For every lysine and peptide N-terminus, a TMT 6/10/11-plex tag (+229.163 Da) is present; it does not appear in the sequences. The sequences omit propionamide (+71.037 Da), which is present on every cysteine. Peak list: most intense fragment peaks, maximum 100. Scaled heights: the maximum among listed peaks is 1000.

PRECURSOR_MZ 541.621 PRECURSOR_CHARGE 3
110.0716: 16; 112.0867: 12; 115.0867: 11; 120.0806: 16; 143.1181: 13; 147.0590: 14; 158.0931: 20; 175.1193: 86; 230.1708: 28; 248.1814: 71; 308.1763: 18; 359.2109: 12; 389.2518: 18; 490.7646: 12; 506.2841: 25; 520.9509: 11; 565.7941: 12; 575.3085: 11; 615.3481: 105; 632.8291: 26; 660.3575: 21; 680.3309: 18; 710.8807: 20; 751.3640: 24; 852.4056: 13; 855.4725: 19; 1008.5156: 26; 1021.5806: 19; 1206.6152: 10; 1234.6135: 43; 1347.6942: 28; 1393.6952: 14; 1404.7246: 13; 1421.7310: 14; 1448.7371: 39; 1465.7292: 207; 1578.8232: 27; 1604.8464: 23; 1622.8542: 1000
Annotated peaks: y1 +R = 175.12 | y3 +LT = 389.25 | y5 +PE = 615.35 | y5++ = 308.18 | y10++ = 632.83 | b1 +E = 359.21 | b2 +F = 506.28 | b3 +C = 680.33 | b4 +A = 751.36 | b5 +T = 852.41 | b6 +R = 1008.52 | b8 +PE = 1234.61 | b9 +L = 1347.69 | b10 +T = 1448.74 | y1-NH3 = 158.09 | y7-NH3 = 855.47 | a8 = 1206.62 | parent = 1622.85 | R-NH3 immonium = 112.09 | F immonium = 120.08 | whole tag = 230.17
Potential peptides: {"EFCATRPELTR": 0.99}
Formula: C67[13C]4H116N19[15N]O21S | Monoisotopic mass: 1621.8449 Da | Explained intensity: 75% | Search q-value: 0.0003 | Protein: G protein-coupled receptor kinase 6 (Grk6, O70293) | Location: 69-79 | Species: Mus musculus | Neutral mass: 1621.841 Da

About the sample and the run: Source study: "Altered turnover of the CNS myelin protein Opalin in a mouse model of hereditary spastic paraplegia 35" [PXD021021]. Species sampled: Mus musculus. The sample: material: brain myelin; mixed conditions: wild type and FA2H knockout at 6, 13 and 17 months. The proteins underwent trypsin digestion. Data acquired on LTQ Orbitrap Velos. Processing: isotope clusters collapsed and converted to charge 1; other peaks left as measured.